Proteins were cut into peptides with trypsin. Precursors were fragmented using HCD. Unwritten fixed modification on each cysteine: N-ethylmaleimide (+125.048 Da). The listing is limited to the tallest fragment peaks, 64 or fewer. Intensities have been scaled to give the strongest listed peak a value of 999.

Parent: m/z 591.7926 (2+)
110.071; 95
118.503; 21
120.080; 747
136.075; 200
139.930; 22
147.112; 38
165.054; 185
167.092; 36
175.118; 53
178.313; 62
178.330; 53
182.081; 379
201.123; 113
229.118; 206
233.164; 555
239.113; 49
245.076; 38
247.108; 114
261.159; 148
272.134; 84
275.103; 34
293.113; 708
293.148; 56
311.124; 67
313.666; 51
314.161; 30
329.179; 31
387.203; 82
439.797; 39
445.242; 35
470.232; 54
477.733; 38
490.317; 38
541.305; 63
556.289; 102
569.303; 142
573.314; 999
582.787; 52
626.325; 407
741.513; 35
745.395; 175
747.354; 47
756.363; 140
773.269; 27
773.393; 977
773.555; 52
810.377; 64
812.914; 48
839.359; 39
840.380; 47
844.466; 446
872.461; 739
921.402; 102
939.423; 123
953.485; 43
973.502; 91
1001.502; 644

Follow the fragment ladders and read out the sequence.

The precursor m/z of 591.7926 at charge 2+ translates to a neutral mass of 1181.571 Da.

b-ion series, N-terminus onward, starting at 1.007 (a proton):
b2 272.134: +271.127 = a gap consistent with D + R
b4 470.232: +198.098 = a gap consistent with P + T
b5 569.303: +99.071 = V
b6 626.325: +57.022 = G
b7 773.393: +147.068 = F
b8 872.461: +99.068 = V
b9 1001.502: +129.041 = E
Difference between MH+ less water and the last b ion: 163.07 = Y

The steps fix {271.127}{198.098}VGFVEY, where a mass stands for residues that they leave open.

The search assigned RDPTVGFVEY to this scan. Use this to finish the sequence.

The gap of 271.127 is RD, calculated 271.128.
The gap of 198.098 is PT, calculated 198.100.
Total: 1181.572 Da calculated, 1181.571 Da from the precursor.

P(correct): 99%
Matched peaks:
120.080: imm. F
136.075: imm. Y
182.081: y1
201.123: int. TV
229.118: int. VE
272.134: b2
293.113: y2-H2O
311.124: y2
313.666: b6++
387.203: b7++
470.232: b4
541.305: a5
569.303: b5
582.787: prec-H2O++
626.325: b6
745.395: a7
756.363: b7-NH3
773.393: b7
844.466: a8
872.461: b8
973.502: a9
1001.502: b9